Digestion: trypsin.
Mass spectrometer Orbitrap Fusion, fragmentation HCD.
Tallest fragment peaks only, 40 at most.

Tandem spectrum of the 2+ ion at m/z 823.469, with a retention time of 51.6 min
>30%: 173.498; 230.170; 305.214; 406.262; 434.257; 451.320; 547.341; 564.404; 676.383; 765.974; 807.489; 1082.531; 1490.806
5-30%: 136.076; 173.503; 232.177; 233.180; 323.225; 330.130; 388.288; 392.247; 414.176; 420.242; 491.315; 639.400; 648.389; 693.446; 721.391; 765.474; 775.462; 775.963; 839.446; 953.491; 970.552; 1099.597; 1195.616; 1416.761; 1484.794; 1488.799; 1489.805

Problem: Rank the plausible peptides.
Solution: (tmtpro)-ELEYNEIK(tmtpro), probability 99%

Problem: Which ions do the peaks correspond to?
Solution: {"immonium Y": 136.076, "intact tag": 305.214, "a1": 406.262, "b1": 434.257, "y1": 451.320, "b2": 547.341, "y2": 564.404, "a3": 648.389, "b3": 676.383, "y3": 693.446, "y4": 807.489, "b4": 839.446, "b5": 953.491, "y5": 970.552, "b6": 1082.531, "y6": 1099.597, "b7": 1195.616}